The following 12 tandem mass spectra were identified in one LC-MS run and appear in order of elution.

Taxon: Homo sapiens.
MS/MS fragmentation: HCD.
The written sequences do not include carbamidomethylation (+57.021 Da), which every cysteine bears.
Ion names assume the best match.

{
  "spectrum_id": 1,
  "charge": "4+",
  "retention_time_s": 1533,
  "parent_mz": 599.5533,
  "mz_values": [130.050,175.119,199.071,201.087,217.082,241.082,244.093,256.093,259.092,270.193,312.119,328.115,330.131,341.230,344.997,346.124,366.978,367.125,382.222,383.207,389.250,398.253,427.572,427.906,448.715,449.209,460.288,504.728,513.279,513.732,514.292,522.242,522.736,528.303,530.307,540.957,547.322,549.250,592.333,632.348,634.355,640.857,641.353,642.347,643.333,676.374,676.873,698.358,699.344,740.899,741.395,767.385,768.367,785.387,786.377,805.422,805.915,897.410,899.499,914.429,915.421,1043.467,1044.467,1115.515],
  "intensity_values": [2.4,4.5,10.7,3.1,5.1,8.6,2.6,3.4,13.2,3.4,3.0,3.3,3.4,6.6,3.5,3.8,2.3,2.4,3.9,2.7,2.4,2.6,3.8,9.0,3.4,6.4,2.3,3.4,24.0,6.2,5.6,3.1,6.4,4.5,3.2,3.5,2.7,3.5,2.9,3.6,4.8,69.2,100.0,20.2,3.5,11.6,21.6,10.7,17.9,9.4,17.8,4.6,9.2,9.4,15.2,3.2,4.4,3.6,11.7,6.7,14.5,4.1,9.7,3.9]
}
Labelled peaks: 175.119 = y1 +R; 389.250 = y3 +TL; 460.288 = y4 +A; 547.322 = y5 +S; 634.355 = y6 +S; 899.499 = y9 +PPA; 528.303 = y10^2 +R; 592.333 = y11^2 +Q; 640.857 = y12^2 +P; 427.572 = y12^3; 676.374 = y13^2 +A; 740.899 = y14^2 +E; 805.422 = y15^2 +E; 270.193 = b2 +RL; 341.230 = b3 +A; 398.253 = b4 +G; 513.279 = b5 +D; 699.344 = b7 +Q[+0.9840]G; 786.377 = b8 +S; 915.421 = b9 +E; 1044.467 = b10 +E; 522.736 = b10^2; 632.348 = y12-17^2; 768.367 = b8-18; 897.410 = b9-18; 449.209 = b9-18^2; 513.732 = b10-18^2; 549.250 = b11-18^2; 199.071 = int SE-18; 201.087 = int EA; 217.082 = int SE; 241.082 = int EE-18; 244.093 = int AGD; 259.092 = int EE; 312.119 = int EEA-18; 328.115 = int SEE-18; 330.131 = int EEA; 346.124 = int SEE; 382.222 = int PQR; 641.353 = y12^2+i
Candidate: RLAGDQ[+0.9840]GSEEAPQRPPASSATLR
Chance of being right: 95%
Mods: deamidation on Q6
Elemental formula: C98H163N33O37
Protein match: Protocadherin-12 (PCDH12, Q9NPG4)
Residues: 889-911
Taxon: Homo sapiens
Precursor neutral mass: 2394.184 Da

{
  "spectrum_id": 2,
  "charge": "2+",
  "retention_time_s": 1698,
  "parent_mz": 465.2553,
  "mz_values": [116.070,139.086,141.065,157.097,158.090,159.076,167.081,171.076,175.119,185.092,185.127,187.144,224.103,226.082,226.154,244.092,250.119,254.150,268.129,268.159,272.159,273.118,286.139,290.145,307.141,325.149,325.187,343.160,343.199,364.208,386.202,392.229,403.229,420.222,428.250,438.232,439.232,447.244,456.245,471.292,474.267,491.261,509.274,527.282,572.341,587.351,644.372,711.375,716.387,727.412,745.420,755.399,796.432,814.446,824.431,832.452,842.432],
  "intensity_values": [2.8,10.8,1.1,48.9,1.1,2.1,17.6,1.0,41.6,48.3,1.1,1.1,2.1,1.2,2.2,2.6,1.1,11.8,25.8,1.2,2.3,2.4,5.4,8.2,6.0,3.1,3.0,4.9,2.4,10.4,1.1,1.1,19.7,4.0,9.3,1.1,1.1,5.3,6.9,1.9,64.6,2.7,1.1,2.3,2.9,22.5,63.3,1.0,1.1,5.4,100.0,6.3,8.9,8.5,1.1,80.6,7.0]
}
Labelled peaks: 175.119 = y1 +R; 290.145 = y2 +D; 403.229 = y3 +L; 474.267 = y4 +A; 587.351 = y5 +L; 644.372 = y6 +G; 745.420 = y7 +T; 832.452 = y8 +S; 185.092 = b2 +PS; 286.139 = b3 +T; 343.160 = b4 +G; 456.245 = b5 +L; 527.282 = b6 +A; 755.399 = b8 +LD; 158.090 = y1-17; 273.118 = y2-17; 386.202 = y3-17; 727.412 = y7-18; 364.208 = y7-18^2; 814.446 = y8-18; 167.081 = b2-18; 268.129 = b3-18; 325.149 = b4-18; 438.232 = b5-18; 509.274 = b6-18; 157.097 = a2; 428.250 = a5; 141.065 = int TG-18; 159.076 = int TG; 185.127 = int LA; 254.150 = int TGL-18; 272.159 = int TGL; 343.199 = int TGLA
Candidate: PSTGLALDR
Chance of being right: 99%
Mods: none
Elemental formula: C39H68N12O14
Protein match: Protocadherin-12 (PCDH12, Q9NPG4)
Residues: 1041-1049
Taxon: Homo sapiens
Precursor neutral mass: 928.496 Da

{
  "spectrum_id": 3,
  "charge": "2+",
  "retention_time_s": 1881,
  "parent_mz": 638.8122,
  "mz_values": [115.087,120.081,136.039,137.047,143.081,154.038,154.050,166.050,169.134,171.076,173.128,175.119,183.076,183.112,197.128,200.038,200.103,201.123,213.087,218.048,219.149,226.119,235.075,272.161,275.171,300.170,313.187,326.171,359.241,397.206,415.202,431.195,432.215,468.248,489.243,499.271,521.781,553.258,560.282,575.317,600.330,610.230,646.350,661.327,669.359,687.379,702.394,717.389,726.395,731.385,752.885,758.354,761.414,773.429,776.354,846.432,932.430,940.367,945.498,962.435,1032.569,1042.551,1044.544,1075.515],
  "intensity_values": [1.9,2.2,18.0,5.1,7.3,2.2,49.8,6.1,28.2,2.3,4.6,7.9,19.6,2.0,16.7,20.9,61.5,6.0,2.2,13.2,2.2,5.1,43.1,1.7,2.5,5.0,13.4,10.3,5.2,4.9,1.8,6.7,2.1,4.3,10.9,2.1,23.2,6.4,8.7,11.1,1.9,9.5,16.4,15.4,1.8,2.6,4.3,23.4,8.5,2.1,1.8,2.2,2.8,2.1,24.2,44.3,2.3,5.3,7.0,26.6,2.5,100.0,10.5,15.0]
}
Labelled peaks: 175.119 = y1 +R; 359.241 = y3 +AL; 575.317 = y5 +SE; 646.350 = y6 +A; 717.389 = y7 +A; 846.432 = y8 +E; 945.498 = y9 +V; 1042.551 = y10 +P; 521.781 = y10^2; 235.075 = b2 +SM[+15.9949]; 431.195 = b4 +PV; 415.202 = y8-17^2; 171.076 = b2-64; 326.171 = int PVE; 397.206 = int PVEA; 468.248 = int PVEAA
Candidate: SM[+15.9949]PVEAASEALR
Chance of being right: 99%
Mods: oxidation on M2
Elemental formula: C52H89N15O20S
Protein match: Protocadherin-12 (PCDH12, Q9NPG4)
Residues: 1126-1137
Taxon: Homo sapiens
Precursor neutral mass: 1275.610 Da

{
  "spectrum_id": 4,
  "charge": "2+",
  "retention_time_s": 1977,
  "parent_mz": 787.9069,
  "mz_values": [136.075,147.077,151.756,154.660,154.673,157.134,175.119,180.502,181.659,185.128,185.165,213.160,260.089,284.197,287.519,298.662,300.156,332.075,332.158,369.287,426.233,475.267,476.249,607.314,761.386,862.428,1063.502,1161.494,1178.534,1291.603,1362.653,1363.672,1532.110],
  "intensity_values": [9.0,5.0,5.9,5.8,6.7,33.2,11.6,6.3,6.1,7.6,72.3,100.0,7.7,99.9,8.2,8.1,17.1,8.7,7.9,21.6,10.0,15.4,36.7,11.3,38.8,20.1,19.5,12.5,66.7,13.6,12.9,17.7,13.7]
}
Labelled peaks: 175.119 = y1 +R; 476.249 = y4 +TAQ[+0.9840]; 761.386 = y7 +GEV; 862.428 = y8 +T; 1063.502 = y10 +SN; 1178.534 = y11 +D; 1291.603 = y12 +I; 1362.653 = y13 +A; 213.160 = b2 +LV; 284.197 = b3 +A; 1161.494 = y11-17; 185.165 = a2; 157.134 = int AI-28; 185.128 = int AI; 300.156 = int AID
Candidate: LVAIDSNTGEVTAQ[+0.9840]R
Chance of being right: 99%
Mods: deamidation on Q14
Elemental formula: C65H111N19O26
Protein match: Protocadherin-12 (PCDH12, Q9NPG4)
Residues: 507-521
Taxon: Homo sapiens
Precursor neutral mass: 1573.799 Da

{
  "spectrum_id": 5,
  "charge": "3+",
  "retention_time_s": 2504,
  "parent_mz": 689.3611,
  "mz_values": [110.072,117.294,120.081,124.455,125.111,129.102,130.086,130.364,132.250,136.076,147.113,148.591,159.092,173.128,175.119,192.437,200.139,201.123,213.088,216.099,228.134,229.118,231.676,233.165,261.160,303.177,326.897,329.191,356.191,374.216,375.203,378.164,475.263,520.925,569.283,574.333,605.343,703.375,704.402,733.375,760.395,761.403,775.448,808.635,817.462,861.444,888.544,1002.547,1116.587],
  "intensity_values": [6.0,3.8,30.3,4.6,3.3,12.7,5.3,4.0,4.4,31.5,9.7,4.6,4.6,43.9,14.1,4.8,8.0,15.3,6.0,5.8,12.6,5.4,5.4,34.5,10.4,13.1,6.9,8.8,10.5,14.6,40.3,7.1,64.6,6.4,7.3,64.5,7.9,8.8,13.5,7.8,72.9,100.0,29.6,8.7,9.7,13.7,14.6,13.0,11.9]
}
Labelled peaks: 175.119 = y1 +R; 303.177 = y2 +Q; 374.216 = y3 +A; 475.263 = y4 +T; 574.333 = y5 +V; 703.375 = y6 +E; 760.395 = y7 +G; 861.444 = y8 +T; 605.343 = b6; 704.402 = b7 +V; 775.448 = b8 +A; 110.072 = H immonium; 761.403 = y7+i
Candidate: SPVAHLVAIDSNTGEVTAQR with an M+1 precursor
Chance of being right: 90%
Mods: none
Elemental formula: C87H145N27O31
Protein match: Protocadherin-12 (PCDH12, Q9NPG4)
Residues: 502-521
Taxon: Homo sapiens
Precursor neutral mass: 2065.061 Da (M+1 peak)

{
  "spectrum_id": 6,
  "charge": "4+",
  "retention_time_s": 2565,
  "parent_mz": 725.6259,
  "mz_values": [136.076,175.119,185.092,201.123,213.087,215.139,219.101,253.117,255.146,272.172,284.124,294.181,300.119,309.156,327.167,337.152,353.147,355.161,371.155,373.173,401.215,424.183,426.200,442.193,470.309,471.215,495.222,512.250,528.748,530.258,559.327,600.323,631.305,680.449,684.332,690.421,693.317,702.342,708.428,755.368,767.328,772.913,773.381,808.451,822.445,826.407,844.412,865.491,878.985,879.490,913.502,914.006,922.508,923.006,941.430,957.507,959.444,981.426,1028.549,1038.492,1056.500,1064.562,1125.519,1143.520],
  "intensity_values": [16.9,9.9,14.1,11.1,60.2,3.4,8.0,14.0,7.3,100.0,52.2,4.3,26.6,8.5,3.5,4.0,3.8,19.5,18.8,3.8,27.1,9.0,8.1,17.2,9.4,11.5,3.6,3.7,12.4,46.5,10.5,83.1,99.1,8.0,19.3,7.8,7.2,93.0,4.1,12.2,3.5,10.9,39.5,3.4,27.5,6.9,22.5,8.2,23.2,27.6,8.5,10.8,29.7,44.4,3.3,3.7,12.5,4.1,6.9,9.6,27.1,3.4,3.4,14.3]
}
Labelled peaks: 175.119 = y1 +R; 272.172 = y2 +P; 401.215 = y3 +E; 530.258 = y4 +E; 631.305 = y5 +T; 702.342 = y6 +A; 773.381 = y7 +A; 844.412 = y8 +A; 959.444 = y9 +D; 1056.500 = y10 +P; 528.748 = y10^2; 1143.520 = y11 +S; 470.309 = b4; 680.449 = b6 +PL; 772.913 = b13^2; 822.445 = b14^2 +V; 878.985 = b15^2 +I; 922.508 = b16^2 +S; 1028.549 = b18^2 +PD; 255.146 = y2-17; 512.250 = y4-18; 684.332 = y6-18; 755.368 = y7-18; 826.407 = y8-18; 941.430 = y9-18; 471.215 = y9-18^2; 1038.492 = y10-18; 1125.519 = y11-18; 913.502 = b16-18^2; 185.092 = int SP; 201.123 = int LS; 213.087 = int PD; 215.139 = int LT; 284.124 = int PDA; 300.119 = int SPD; 355.161 = int PDAA; 371.155 = int SPDA; 373.173 = int AATE; 426.200 = int PDAAA; 136.076 = Y immonium; 879.490 = b15^2+i; 914.006 = b16-18^2+i; 923.006 = b16^2+i
Candidate: RLSLPLTTNYRDNVISPDAAATEEPR
Chance of being right: 99%
Mods: none
Elemental formula: C124H203N37O43
Protein match: Protocadherin-12 (PCDH12, Q9NPG4)
Residues: 1060-1085
Taxon: Homo sapiens
Precursor neutral mass: 2898.474 Da

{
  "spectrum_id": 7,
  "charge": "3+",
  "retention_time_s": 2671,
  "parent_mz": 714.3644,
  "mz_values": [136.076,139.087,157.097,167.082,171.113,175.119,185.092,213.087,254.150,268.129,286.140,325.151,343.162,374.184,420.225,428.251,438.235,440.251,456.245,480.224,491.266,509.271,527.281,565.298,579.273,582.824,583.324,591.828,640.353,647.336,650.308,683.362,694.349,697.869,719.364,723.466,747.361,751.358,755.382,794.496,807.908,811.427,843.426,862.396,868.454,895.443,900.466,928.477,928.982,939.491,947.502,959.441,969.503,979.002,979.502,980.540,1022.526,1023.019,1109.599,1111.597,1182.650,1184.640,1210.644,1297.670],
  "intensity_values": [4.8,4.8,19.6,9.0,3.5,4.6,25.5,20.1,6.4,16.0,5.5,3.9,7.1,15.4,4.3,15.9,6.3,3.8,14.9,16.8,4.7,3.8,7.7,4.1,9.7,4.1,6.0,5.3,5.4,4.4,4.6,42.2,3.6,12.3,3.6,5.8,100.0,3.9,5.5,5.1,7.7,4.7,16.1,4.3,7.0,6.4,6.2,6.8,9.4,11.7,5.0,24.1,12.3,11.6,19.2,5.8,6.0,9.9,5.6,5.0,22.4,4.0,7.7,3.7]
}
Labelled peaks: 175.119 = y1 +R; 579.273 = y4 +WM[+15.9949]A; 650.308 = y5 +A; 747.361 = y6 +P; 374.184 = y6^2; 959.441 = y8 +PD; 480.224 = y8^2; 751.358 = y13^2; 807.908 = y14^2 +L; 843.426 = y15^2 +A; 928.477 = y17^2 +GL; 979.002 = y18^2 +T; 1022.526 = y19^2 +S; 185.092 = b2 +PS; 286.140 = b3 +T; 343.162 = b4 +G; 456.245 = b5 +L; 527.281 = b6 +A; 1182.650 = b12; 591.828 = b12^2; 640.353 = b13^2 +P; 697.869 = b14^2 +D; 683.362 = y6-64; 895.443 = y8-64; 719.364 = y13-64^2; 811.427 = y15-64^2; 167.082 = b2-18; 268.129 = b3-18; 325.151 = b4-18; 438.235 = b5-18; 509.271 = b6-18; 582.824 = b12-18^2; 157.097 = a2; 428.251 = a5; 171.113 = int GL; 213.087 = int PD; 928.982 = y17^2+i; 979.502 = y18^2+i; 1023.019 = y19^2+i
Candidate: PSTGLALDRLSAPDPAWM[+15.9949]AR
Chance of being right: 99%
Mods: oxidation on M18
Elemental formula: C93H149N27O29S
Protein match: Protocadherin-12 (PCDH12, Q9NPG4)
Residues: 1041-1060
Taxon: Homo sapiens
Precursor neutral mass: 2140.071 Da

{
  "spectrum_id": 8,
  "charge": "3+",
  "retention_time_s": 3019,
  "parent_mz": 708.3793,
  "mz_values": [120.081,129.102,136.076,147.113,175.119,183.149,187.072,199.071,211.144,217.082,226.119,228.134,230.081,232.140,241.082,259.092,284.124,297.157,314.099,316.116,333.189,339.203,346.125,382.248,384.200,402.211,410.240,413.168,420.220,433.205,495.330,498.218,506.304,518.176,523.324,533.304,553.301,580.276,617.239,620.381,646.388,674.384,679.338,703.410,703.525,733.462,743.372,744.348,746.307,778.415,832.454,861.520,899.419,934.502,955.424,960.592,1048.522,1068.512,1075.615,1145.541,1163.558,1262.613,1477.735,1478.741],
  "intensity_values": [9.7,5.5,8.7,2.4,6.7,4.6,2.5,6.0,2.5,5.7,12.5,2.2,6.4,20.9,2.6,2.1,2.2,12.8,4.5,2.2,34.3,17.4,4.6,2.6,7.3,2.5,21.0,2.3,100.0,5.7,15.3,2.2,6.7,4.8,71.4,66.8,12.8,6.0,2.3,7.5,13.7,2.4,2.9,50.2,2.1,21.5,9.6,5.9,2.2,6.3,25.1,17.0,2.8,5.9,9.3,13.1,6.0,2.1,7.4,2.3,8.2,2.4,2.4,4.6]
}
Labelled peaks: 175.119 = y1 +R; 232.140 = y2 +G; 333.189 = y3 +T; 420.220 = y4 +S; 533.304 = y5 +L; 646.388 = y6 +L; 703.410 = y7 +G; 832.454 = y8 +E; 1048.522 = y10 +SE; 1163.558 = y11 +D; 1262.613 = y12 +V; 211.144 = b2 +LP; 339.203 = b3 +Q; 410.240 = b4 +A; 523.324 = b5 +L; 620.381 = b6 +P; 733.462 = b7 +I; 861.520 = b8 +Q; 960.592 = b9 +V; 1075.615 = b10 +D; 402.211 = y4-18; 1145.541 = y11-18; 183.149 = a2; 382.248 = a4; 495.330 = a5; 187.072 = int EG; 199.071 = int SE-18; 217.082 = int SE; 226.119 = int PQ; 228.134 = int QV; 241.082 = int EE-18; 259.092 = int EE; 297.157 = int PQA; 316.116 = int EEG; 346.125 = int SEE; 553.301 = int PIQVD
Candidate: LPQALPIQVDSEEGLLSTGR
Chance of being right: 99%
Mods: none
Elemental formula: C92H155N25O32
Protein match: Protocadherin-12 (PCDH12, Q9NPG4)
Residues: 71-90
Taxon: Homo sapiens
Precursor neutral mass: 2122.116 Da

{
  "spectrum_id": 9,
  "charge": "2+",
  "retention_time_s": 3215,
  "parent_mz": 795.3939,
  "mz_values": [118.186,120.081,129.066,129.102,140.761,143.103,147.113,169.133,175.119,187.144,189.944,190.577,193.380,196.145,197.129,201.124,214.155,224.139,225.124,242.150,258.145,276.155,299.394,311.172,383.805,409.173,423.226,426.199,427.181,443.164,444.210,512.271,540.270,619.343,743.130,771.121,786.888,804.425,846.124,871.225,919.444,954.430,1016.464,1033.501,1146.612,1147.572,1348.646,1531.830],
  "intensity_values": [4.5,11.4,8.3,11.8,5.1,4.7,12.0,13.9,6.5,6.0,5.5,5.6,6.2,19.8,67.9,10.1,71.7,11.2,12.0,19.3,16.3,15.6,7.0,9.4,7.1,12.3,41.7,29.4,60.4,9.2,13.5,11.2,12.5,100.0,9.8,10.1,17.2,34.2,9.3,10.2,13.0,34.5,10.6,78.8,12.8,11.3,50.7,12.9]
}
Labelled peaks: 147.113 = y1 +K; 276.155 = y2 +E; 423.226 = y3 +F; 619.343 = y5 +PV; 804.425 = y7 +NA; 919.444 = y8 +D; 1033.501 = y9 +N; 1348.646 = y12 +SDI; 242.150 = b2 +QI; 444.210 = b4 +SD; 129.102 = y1-18; 258.145 = y2-18; 1016.464 = y9-17; 224.139 = b2-18; 225.124 = b2-17; 311.172 = b3-18; 426.199 = b4-18; 427.181 = b4-17; 540.270 = b5-17; 954.430 = b9-17; 214.155 = a2; 786.888 = precursor-17^2; 169.133 = int PV-28; 197.129 = int PV; 201.124 = int IS; 120.081 = F immonium
Candidate: QISDINDNAPVFEK
Chance of being right: 99%
Mods: none
Elemental formula: C69H108N18O25
Protein match: Protocadherin-12 (PCDH12, Q9NPG4)
Residues: 449-462
Taxon: Homo sapiens
Precursor neutral mass: 1588.773 Da

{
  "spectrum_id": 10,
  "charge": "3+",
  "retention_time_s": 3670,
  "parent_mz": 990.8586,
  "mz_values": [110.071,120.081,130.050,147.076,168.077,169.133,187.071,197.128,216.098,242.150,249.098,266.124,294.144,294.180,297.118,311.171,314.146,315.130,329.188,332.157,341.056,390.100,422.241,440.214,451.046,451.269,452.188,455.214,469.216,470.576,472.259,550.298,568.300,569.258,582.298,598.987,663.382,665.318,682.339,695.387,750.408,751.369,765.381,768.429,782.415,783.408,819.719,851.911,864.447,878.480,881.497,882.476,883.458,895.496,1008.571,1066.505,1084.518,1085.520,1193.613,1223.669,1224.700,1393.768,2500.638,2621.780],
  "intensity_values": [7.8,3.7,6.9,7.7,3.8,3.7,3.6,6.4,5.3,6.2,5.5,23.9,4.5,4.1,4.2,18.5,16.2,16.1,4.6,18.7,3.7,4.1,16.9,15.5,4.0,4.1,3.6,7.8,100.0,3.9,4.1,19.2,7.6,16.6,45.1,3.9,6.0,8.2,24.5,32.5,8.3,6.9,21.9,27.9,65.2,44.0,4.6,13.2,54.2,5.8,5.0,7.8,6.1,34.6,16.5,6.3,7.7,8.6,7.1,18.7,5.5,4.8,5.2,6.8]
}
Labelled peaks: 147.076 = y1 +Q; 332.157 = y3 +QG; 469.216 = y4 +H; 582.298 = y5 +L; 695.387 = y6 +L; 782.415 = y7 +S; 895.496 = y8 +L; 1008.571 = y9 +L; 1223.669 = y11 +SQ; 311.171 = b3 +NPV; 440.214 = b4 +E; 569.258 = b5 +E; 682.339 = b6 +L; 1084.518 = b10; 130.050 = y1-17; 187.071 = y2-17; 314.146 = y3-18; 315.130 = y3-17; 452.188 = y4-17; 878.480 = y8-17; 294.144 = b3-17; 665.318 = b6-17; 765.381 = b7-18; 864.447 = b8-18; 1066.505 = b10-18; 169.133 = int PV-28; 197.128 = int PV; 216.098 = int SQ; 242.150 = int QI; 266.124 = int HQ; 294.180 = int PPV; 422.241 = int PPVQ; 451.269 = int SLLH; 455.214 = int PVEE; 550.298 = int PPVQQ; 568.300 = int PVEEL; 663.382 = int PPVQQI; 110.071 = H immonium; 1085.520 = b10+i
Candidate: NPVEELTVDSPPVQQISQLLSLLHQGQ with an M+1 precursor
Chance of being right: 90%
Mods: none
Elemental formula: C130H213N35O44
Protein match: Protocadherin-12 (PCDH12, Q9NPG4)
Residues: 947-973
Taxon: Homo sapiens
Precursor neutral mass: 2969.554 Da (M+1 peak)

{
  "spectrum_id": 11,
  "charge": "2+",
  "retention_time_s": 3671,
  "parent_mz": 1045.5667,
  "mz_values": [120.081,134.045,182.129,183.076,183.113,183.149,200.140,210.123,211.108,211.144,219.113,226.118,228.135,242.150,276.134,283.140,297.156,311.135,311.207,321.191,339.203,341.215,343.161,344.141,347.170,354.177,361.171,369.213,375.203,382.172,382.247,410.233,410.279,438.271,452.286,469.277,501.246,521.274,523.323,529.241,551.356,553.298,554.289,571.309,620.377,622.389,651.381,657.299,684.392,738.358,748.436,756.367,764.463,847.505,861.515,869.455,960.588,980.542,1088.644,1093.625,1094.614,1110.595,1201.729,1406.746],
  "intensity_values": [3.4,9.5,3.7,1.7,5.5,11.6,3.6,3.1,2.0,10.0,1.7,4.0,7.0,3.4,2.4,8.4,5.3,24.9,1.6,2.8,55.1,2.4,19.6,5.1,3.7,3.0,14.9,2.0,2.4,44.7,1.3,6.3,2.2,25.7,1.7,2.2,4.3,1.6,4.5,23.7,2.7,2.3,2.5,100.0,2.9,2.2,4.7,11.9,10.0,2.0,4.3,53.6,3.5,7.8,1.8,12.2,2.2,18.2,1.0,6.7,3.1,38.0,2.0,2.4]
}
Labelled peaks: 134.045 = y1 +D; 361.171 = y3 +QV; 571.309 = y5 +PI; 684.392 = y6 +L; 980.542 = y9 +PQA; 1093.625 = y10 +L; 183.076 = b2 +[-17.0265]-QA; 311.135 = b4 +GA; 382.172 = b5 +A; 529.241 = b6 +F; 657.299 = b7 +Q; 756.367 = b8 +V; 869.455 = b9 +L; 1110.595 = b11 +QL; 1406.746 = b14 +PQA; 343.161 = y3-18; 344.141 = y3-17; 553.298 = y5-18; 738.358 = b8-18; 283.140 = a4; 354.177 = a5; 501.246 = a6; 183.149 = int LP-28; 200.140 = int QV-28; 211.144 = int LP; 219.113 = int AF; 226.118 = int PQ; 228.135 = int QV; 242.150 = int LQ; 276.134 = int FQ; 297.156 = int PQA; 339.203 = int QLP; 341.215 = int QVL; 347.170 = int AFQ; 375.203 = int FQV; 438.271 = int PIQV; 452.286 = int LQLP; 469.277 = int QVLQ; 620.377 = int PQALPI; 120.081 = F immonium
Candidate: [-17.0265]-QAGAAFQVLQLPQALPIQVD
Chance of being right: 99%
Mods: cyclisation to pyroglutamate on the N-terminus
Elemental formula: C96H152N24O28
Protein match: Protocadherin-12 (PCDH12, Q9NPG4)
Residues: 61-80
Taxon: Homo sapiens
Precursor neutral mass: 2089.119 Da

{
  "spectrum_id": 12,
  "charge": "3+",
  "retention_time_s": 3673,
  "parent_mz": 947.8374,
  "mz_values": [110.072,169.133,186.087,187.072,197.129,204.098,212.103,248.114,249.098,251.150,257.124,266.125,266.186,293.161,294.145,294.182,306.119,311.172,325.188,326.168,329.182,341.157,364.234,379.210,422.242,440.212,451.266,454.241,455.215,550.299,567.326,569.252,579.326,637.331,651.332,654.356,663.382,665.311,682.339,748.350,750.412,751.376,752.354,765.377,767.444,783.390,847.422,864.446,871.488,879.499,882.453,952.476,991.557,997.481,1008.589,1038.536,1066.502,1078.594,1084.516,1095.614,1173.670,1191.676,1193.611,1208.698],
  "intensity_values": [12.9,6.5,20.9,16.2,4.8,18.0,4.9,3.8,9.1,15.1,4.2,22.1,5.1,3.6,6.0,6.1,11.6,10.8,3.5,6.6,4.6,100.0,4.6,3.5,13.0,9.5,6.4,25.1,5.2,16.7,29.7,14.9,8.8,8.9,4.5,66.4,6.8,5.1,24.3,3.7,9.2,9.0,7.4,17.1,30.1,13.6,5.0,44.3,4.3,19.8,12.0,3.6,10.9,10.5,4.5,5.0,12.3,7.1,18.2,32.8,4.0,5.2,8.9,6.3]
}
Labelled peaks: 204.098 = y2 +QG; 341.157 = y3 +H; 454.241 = y4 +L; 567.326 = y5 +L; 654.356 = y6 +S; 767.444 = y7 +L; 1008.589 = y9 +QL; 1095.614 = y10 +S; 1208.698 = y11 +I; 879.499 = y16^2; 212.103 = b2 +NP; 311.172 = b3 +V; 440.212 = b4 +E; 569.252 = b5 +E; 682.339 = b6 +L; 783.390 = b7 +T; 882.453 = b8 +V; 997.481 = b9 +D; 1084.516 = b10 +S; 186.087 = y2-18; 187.072 = y2-17; 550.299 = y5-17; 637.331 = y6-17; 750.412 = y7-17; 991.557 = y9-17; 1078.594 = y10-17; 1191.676 = y11-17; 293.161 = b3-18; 294.145 = b3-17; 665.311 = b6-17; 765.377 = b7-18; 864.446 = b8-18; 1066.502 = b10-18; 169.133 = int PV-28; 197.129 = int PV; 251.150 = int LH; 257.124 = int QQ; 266.125 = int HQ; 294.182 = int PPV; 325.188 = int PVQ; 326.168 = int PVE; 329.182 = int QIS; 364.234 = int LLH; 379.210 = int LHQ; 422.242 = int PPVQ; 451.266 = int SLLH; 455.215 = int PVEE; 663.382 = int PPVQQI; 110.072 = H immonium
Candidate: NPVEELTVDSPPVQQISQLLSLLHQG
Chance of being right: 99%
Mods: none
Elemental formula: C125H205N33O42
Protein match: Protocadherin-12 (PCDH12, Q9NPG4)
Residues: 947-972
Taxon: Homo sapiens
Precursor neutral mass: 2840.490 Da